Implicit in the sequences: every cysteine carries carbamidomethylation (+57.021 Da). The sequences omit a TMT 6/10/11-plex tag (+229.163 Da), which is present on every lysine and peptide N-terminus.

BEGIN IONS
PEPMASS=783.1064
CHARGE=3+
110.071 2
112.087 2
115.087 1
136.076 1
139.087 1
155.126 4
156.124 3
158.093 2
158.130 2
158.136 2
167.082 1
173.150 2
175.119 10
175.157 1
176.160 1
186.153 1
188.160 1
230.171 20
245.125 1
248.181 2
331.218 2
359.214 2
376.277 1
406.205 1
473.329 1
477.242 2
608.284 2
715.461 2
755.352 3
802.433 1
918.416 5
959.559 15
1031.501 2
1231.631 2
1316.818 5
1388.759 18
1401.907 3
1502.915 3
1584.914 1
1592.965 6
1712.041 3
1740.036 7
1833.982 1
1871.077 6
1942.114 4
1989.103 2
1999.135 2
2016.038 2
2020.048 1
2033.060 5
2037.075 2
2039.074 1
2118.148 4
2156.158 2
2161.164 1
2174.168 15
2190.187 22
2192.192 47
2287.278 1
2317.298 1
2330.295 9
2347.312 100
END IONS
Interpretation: EKQDKIYFMAGSSR, confident, 99%
Modifications: only the fixed ones; Precursor mass error: -0.0 ppm; Intensity explained: 60%; Bond coverage: 10 of 13; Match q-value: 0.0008; Measured neutral mass: 2346.297 Da; Residues the ladder does not order: K2-D4
Annotated peaks: 175.119 y1; 406.205 y4; 477.242 y5; 608.284 y6; 755.352 y7; 918.416 y8; 1031.501 y9; 1388.759 y10; 1989.103 y13; 359.214 b1; 959.559 b4; 1316.818 b5; 715.461 b6^2; 1592.965 b7; 1740.036 b8; 1871.077 b9; 1942.114 b10; 1999.135 b11; 158.093 y1-NH3; 245.125 y2-NH3; 2156.158 b13-NH3; 331.218 a1; 1712.041 a8; 2347.312 prec; 112.087 Imm-R-NH3; 136.076 Imm-Y; 230.171 cleaved tag

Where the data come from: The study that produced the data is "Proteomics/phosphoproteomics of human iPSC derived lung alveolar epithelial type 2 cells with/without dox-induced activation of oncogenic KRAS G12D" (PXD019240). The sample analysed here came from Homo sapiens. Peptides were generated by digestion with trypsin. Measured on Q Exactive HF-X. Charge deconvolution was applied to those fragments whose charge was readable.